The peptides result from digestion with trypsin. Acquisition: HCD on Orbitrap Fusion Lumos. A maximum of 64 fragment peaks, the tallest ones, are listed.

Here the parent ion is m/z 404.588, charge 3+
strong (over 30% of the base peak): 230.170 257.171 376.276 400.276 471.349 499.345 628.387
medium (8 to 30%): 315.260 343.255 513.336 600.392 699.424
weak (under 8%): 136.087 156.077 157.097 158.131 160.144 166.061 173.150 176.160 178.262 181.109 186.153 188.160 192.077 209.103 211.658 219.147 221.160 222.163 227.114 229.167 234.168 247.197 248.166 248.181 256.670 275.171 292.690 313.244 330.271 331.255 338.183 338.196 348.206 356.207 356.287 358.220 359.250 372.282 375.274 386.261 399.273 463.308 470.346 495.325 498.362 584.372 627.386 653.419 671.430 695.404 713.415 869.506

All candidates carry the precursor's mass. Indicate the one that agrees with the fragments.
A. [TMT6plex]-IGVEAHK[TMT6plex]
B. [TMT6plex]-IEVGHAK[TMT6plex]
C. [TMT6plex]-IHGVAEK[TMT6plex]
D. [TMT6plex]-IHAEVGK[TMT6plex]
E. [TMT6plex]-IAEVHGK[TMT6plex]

A: [TMT6plex]-IGVEAHK[TMT6plex]. b and y ions matched in the spectrum: 12 for A, 6 for B, 3 for C, 3 for D and 3 for E.

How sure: 0.99
Annotated peaks:
mz,ion
376.276,y1
513.336,y2
257.171,y2++
584.372,y3
292.690,y3++
713.415,y4
869.506,y6
343.255,b1
400.276,b2
499.345,b3
628.387,b4
699.424,b5
359.250,y1-NH3
495.325,y2-H2O
695.404,y4-H2O
348.206,y4-H2O++
315.260,a1
372.282,a2
471.349,a3
600.392,a4
671.430,a5
157.097,internal GV
181.109,internal AH-CO
209.103,internal AH
230.170,cleaved tag